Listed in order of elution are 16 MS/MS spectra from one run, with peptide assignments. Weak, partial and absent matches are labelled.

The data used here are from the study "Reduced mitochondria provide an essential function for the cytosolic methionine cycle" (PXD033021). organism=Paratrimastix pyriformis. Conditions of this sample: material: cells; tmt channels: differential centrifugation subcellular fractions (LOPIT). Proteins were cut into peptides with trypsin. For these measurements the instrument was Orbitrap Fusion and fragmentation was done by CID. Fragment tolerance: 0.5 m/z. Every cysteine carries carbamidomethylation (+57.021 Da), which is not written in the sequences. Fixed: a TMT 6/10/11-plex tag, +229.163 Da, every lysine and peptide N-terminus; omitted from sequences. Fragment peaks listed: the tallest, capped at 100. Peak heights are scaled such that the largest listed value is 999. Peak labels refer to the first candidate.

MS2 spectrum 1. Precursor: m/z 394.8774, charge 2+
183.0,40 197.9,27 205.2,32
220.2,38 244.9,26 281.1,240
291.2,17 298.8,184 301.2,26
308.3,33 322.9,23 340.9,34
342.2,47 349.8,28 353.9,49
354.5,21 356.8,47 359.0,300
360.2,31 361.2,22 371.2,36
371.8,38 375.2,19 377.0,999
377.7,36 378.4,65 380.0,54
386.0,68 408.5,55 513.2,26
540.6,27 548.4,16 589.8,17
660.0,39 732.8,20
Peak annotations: no assignments
Possible identities: unassigned

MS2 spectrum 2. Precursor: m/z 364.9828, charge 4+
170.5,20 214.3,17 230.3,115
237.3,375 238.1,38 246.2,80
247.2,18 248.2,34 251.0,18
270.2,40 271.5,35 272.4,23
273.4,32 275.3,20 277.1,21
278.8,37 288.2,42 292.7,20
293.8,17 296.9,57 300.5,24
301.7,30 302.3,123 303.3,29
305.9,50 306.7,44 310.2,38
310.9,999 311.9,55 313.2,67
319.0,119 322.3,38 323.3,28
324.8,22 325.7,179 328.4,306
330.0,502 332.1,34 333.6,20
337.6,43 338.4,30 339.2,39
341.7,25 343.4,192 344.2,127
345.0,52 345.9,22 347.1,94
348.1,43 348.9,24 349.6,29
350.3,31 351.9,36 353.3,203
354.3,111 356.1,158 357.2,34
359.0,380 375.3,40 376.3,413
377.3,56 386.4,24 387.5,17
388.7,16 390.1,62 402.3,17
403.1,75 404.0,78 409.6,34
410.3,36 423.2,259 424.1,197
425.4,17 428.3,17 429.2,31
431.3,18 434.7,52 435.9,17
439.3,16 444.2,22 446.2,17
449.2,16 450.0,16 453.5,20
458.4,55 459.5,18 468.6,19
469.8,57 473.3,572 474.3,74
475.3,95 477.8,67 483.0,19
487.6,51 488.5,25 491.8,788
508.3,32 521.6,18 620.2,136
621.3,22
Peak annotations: no assignments
Possible identities: not identified

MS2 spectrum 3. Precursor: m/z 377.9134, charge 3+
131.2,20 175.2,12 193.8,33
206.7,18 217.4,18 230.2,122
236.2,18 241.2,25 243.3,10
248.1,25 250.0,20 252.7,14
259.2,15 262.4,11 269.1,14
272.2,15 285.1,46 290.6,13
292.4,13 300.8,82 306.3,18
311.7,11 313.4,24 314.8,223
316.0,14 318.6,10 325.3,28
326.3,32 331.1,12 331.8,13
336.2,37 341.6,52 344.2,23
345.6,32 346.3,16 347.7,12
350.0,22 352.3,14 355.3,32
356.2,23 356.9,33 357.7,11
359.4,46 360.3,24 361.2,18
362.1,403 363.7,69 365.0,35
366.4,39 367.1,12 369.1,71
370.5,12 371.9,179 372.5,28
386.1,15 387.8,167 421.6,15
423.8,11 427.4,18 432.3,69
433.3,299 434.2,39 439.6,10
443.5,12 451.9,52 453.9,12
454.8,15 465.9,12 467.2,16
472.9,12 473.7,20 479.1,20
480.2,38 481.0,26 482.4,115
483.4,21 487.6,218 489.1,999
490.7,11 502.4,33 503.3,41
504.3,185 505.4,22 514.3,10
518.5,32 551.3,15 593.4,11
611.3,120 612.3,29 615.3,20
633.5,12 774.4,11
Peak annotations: no assignments
Possible identities: no confident match

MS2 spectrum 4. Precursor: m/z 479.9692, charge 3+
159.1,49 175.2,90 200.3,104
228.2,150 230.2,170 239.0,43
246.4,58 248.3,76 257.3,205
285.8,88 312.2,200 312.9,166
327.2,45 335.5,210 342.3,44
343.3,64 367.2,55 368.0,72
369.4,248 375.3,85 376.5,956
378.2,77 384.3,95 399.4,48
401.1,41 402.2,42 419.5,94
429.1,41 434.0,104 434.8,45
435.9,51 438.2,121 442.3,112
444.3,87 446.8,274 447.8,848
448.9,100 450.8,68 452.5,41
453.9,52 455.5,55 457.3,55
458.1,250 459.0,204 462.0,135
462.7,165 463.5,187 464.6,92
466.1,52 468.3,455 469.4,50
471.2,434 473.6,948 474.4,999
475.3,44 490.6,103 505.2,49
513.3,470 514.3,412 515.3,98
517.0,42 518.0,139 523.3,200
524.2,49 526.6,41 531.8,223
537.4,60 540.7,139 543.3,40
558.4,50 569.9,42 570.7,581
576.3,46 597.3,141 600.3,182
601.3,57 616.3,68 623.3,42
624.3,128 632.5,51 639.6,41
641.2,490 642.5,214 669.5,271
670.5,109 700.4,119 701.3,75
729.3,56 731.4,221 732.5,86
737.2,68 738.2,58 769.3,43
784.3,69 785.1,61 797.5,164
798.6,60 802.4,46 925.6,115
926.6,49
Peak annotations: 376.5 -> y1; 513.3 -> y2; 641.2 -> y3; 343.3 -> b1; 442.3 -> b2; 669.5 -> b4; 335.5 -> b4²⁺; 797.5 -> b5; 925.6 -> b6; 463.5 -> b6²⁺; 531.8 -> b7²⁺; 257.3 -> y2²⁺ or y4³⁺; 474.4 -> p-H2O³⁺; 670.5 -> b4 13C; 798.6 -> b5 13C; 926.6 -> b6 13C
Possible identities:
1. LVQVQQHK | 90%
Chemical formula: C59[13C]8H114N16[15N]2O16; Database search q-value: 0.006

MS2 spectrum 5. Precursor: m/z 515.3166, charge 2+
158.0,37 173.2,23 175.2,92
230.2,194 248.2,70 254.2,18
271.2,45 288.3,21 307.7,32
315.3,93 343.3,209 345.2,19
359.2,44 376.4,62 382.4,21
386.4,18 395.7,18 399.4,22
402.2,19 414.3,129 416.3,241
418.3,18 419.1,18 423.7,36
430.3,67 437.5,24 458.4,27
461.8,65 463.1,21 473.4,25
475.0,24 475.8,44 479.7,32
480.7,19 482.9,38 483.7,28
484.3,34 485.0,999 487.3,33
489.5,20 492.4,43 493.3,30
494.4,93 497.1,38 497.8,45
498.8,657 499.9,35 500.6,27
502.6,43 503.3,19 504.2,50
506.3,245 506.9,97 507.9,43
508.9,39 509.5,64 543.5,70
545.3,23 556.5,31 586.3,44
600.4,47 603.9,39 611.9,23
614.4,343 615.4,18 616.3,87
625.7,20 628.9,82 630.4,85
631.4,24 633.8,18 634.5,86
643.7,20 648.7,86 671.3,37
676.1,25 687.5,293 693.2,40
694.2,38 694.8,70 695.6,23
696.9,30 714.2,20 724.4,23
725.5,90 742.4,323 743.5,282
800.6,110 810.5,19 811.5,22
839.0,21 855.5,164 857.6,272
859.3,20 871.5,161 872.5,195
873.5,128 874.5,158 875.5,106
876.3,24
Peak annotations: 175.2 -> y1; 288.3 -> y2; 416.3 -> y3; 545.3 -> y4; 616.3 -> y5; 343.3 -> b1; 414.3 -> b2; 614.4 -> b4; 742.4 -> b5; 855.5 -> b6; 271.2 -> y2-NH3; 724.4 -> b5-H2O; 725.5 -> b5-NH3; 315.3 -> a1; 506.3 -> p-H2O²⁺; 615.4 -> b4 13C
Possible identities:
1. LAAEQLR | 85%
Chemical formula: C42[13C]4H81N12[15N]O13; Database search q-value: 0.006

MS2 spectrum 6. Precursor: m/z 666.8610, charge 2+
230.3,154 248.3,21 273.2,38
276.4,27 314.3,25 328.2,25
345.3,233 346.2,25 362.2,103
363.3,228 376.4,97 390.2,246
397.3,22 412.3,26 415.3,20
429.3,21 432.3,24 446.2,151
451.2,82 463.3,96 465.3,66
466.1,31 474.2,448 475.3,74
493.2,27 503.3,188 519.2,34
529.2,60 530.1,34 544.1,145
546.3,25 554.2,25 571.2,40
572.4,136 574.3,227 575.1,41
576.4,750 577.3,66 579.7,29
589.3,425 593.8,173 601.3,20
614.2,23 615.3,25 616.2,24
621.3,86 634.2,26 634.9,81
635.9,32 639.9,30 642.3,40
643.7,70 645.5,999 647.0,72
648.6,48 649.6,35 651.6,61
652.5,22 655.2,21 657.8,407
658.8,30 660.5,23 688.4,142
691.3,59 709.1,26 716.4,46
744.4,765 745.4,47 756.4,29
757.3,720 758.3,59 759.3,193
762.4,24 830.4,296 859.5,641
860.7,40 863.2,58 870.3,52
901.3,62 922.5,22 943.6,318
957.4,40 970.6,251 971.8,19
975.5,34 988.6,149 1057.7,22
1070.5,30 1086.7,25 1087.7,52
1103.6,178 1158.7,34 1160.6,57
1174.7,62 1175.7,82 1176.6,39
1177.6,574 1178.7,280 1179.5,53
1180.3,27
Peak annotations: 474.2 -> y4; 589.3 -> y5; 660.5 -> y6; 830.4 -> y8; 943.6 -> y9; 390.2 -> b1; 503.3 -> b2; 744.4 -> b5; 859.5 -> b6; 1087.7 -> b8; 1158.7 -> b9; 571.2 -> y5-H2O; 572.4 -> y5-NH3; 642.3 -> y6-H2O; 463.3 -> y9-H2O²⁺; 362.2 -> a1; 574.3 -> a3; 657.8 -> p-H2O²⁺; 745.4 -> b5 13C; 860.7 -> b6 13C
Possible identities:
1. CLVAADIDAR | 65%
2. CLAVADIDAR | 10%

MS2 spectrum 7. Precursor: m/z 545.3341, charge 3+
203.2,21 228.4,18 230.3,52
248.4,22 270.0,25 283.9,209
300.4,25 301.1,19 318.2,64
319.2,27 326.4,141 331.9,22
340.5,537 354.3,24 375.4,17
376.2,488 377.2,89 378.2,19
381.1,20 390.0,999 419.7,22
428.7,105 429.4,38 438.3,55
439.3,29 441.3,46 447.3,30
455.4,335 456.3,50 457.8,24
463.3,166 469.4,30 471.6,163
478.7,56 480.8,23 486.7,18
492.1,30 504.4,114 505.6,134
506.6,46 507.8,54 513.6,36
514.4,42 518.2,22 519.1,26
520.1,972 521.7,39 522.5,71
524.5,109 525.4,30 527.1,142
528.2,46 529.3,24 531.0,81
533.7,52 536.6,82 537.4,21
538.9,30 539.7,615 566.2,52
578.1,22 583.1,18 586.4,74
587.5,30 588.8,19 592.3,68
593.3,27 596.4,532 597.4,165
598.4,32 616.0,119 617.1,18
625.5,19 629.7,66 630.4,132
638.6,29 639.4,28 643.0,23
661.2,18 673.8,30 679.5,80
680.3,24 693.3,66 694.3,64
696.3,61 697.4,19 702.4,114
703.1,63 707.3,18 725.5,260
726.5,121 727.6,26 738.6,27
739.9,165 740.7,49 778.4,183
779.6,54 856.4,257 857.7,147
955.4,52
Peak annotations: no assignments
Possible identities: not identified

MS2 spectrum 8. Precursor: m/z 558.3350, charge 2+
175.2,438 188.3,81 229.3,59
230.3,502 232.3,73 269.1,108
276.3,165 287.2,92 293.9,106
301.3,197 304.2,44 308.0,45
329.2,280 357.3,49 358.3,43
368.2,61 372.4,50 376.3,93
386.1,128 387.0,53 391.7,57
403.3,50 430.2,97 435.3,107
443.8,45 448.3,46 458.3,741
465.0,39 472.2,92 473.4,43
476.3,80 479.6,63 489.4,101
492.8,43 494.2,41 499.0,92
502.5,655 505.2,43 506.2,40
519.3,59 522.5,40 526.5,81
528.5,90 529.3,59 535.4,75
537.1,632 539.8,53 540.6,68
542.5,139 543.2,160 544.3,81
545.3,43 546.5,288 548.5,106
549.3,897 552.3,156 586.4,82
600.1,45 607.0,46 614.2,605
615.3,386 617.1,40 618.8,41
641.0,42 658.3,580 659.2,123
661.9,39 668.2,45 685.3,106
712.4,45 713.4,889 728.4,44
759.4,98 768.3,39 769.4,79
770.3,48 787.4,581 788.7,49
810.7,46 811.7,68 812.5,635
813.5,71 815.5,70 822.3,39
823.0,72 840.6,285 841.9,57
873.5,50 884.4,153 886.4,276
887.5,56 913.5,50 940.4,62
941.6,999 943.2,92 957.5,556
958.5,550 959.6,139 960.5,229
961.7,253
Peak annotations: 175.2 -> y1; 304.2 -> y2; 403.3 -> y3; 502.5 -> y4; 658.3 -> y6; 787.4 -> y7; 329.2 -> b1; 458.3 -> b2; 614.2 -> b4; 713.4 -> b5; 812.5 -> b6; 941.6 -> b7; 287.2 -> y2-NH3; 769.4 -> y7-H2O; 301.3 -> a1; 430.2 -> a2; 549.3 -> p-H2O²⁺; 659.2 -> y6 13C; 813.5 -> b6 13C
Possible identities:
1. VEVGVVER | 85%
Chemical formula: C46[13C]4H87N12[15N]O15; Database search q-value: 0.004

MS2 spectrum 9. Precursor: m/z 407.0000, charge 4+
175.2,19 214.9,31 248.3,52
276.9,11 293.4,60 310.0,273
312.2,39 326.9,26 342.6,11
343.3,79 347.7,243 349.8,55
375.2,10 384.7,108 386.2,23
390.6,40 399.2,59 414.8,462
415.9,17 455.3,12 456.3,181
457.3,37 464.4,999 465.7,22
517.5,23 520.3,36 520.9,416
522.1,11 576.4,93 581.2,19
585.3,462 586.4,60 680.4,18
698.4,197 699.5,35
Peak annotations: 414.8 -> y5²⁺; 520.9 -> y7²⁺; 343.3 -> b1; 585.3 -> b4; 399.2 -> b6²⁺; 520.3 -> b8²⁺; 456.3 -> y2-NH3
Possible identities:
1. IGGQPDEIIPK | 60%

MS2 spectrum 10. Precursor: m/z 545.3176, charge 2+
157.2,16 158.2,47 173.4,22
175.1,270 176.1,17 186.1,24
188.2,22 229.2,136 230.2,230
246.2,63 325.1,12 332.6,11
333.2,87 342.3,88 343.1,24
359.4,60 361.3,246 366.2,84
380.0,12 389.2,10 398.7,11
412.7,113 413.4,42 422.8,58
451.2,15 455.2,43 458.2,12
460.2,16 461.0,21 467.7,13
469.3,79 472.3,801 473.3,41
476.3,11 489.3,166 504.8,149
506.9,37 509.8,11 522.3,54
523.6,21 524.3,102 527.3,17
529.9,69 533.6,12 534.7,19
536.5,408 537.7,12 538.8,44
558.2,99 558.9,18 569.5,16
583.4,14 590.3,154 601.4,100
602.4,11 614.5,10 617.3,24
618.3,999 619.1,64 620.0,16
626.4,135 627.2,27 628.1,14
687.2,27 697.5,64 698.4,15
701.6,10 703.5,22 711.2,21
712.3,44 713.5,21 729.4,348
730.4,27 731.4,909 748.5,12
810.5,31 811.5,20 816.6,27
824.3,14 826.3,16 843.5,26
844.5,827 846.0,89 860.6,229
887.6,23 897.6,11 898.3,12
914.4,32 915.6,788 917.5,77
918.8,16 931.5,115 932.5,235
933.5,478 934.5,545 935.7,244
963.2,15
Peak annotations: 175.1 -> y1; 246.2 -> y2; 472.3 -> y4; 731.4 -> y6; 366.2 -> y6²⁺; 618.3 -> b3; 844.5 -> b5; 915.6 -> b6; 158.2 -> y1-NH3; 229.2 -> y2-NH3; 342.3 -> y3-NH3; 590.3 -> a3; 703.5 -> a4; 887.6 -> a6; 536.5 -> p-H2O²⁺; 473.3 -> y4 13C; 619.1 -> b3 13C
Possible identities:
1. EVCLIAR | 80%

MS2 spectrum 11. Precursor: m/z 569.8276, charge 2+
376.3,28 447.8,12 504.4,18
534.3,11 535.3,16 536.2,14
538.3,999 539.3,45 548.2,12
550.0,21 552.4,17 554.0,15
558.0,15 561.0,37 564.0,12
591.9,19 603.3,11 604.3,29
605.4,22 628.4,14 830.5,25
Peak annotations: no assignments
Possible identities: unidentified

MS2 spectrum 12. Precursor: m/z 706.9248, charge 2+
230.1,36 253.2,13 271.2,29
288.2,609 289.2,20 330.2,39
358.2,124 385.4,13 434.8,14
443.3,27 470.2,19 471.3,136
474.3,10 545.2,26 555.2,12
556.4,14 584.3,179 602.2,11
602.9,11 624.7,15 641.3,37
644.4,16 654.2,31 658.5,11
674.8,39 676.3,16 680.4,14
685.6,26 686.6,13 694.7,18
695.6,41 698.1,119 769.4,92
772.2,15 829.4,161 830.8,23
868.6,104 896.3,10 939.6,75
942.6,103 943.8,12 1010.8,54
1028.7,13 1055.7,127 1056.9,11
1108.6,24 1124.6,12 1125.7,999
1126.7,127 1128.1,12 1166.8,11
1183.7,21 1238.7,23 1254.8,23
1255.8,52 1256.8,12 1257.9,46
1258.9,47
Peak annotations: no assignments
Possible identities: none found

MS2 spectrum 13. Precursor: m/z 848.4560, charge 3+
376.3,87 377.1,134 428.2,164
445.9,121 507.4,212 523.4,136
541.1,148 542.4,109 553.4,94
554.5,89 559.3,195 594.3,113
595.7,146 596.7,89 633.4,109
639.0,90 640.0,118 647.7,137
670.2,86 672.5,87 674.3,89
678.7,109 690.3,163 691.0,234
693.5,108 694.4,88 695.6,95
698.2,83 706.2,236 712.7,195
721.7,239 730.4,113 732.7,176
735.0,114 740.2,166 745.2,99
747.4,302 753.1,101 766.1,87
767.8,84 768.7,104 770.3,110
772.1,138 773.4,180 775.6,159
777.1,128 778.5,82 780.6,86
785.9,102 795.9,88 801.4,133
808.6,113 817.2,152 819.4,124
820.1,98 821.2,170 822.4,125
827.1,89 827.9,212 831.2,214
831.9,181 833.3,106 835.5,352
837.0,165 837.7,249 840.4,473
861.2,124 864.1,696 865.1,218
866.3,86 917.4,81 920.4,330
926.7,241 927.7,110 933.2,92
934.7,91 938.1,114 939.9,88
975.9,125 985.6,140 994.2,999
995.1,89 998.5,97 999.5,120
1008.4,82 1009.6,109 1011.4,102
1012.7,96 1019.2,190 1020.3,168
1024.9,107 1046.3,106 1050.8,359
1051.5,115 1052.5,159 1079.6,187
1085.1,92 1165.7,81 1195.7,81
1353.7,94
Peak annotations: 376.3 -> y1; 523.4 -> y2; 594.3 -> y3; 693.5 -> y4; 808.6 -> y5; 1051.5 -> y8; 773.4 -> y12²⁺; 998.5 -> b7; 747.4 -> b11²⁺; 775.6 -> b12²⁺; 840.4 -> b13²⁺
Possible identities:
1. VAGWEILHEDIGEGDVAFK | 85%
Chemical formula: C111[13C]8H181N25[15N]2O34; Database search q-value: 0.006

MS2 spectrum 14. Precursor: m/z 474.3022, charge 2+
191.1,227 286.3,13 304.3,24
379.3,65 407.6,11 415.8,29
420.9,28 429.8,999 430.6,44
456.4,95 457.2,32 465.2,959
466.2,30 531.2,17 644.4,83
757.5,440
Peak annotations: 191.1 -> y2; 304.3 -> y3; 644.4 -> b4; 757.5 -> b5; 286.3 -> y3-H2O; 465.2 -> p-H2O²⁺
Possible identities:
1. ITSLLTA | 70%
2. LTSILTA | 5%

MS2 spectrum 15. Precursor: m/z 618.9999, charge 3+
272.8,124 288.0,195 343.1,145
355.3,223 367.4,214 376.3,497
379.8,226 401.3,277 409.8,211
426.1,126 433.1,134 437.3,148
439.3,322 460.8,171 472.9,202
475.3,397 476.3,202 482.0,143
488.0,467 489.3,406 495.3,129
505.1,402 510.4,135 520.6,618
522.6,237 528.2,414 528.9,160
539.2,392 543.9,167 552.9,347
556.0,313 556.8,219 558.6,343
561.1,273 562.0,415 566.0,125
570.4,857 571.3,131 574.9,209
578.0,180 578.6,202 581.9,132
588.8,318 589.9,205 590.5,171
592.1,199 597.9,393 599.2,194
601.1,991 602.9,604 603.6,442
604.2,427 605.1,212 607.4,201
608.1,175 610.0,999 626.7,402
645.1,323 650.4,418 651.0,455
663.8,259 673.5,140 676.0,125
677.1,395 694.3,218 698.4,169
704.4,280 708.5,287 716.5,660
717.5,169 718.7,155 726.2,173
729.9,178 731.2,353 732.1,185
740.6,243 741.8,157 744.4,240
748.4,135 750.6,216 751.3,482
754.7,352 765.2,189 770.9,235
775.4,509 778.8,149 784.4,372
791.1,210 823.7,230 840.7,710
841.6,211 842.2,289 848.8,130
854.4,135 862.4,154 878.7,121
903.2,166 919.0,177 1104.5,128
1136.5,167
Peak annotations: 288.0 -> y2; 401.3 -> y3; 716.5 -> y6; 472.9 -> y8²⁺; 1104.5 -> y9; 552.9 -> y9²⁺; 650.4 -> b4; 751.3 -> b5; 520.6 -> b7²⁺; 570.4 -> b8²⁺; 626.7 -> b9²⁺; 784.4 -> b12²⁺; 698.4 -> y6-H2O; 603.6 -> y10²⁺ or y5; 717.5 -> y6 13C
Possible identities:
1. SVAYTCEVLDSILR | 90%
Chemical formula: C78[13C]4H136N19[15N]O26S; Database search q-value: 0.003

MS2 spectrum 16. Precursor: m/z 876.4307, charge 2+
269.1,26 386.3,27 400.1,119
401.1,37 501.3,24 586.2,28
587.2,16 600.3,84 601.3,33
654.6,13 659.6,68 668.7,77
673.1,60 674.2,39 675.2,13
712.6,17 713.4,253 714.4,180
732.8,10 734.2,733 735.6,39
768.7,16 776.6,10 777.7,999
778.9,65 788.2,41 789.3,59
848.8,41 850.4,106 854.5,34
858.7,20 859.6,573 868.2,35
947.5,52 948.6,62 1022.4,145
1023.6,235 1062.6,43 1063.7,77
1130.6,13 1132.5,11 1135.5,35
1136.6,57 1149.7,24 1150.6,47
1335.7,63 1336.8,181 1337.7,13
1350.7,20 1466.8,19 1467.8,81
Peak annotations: no assignments
Possible identities: none found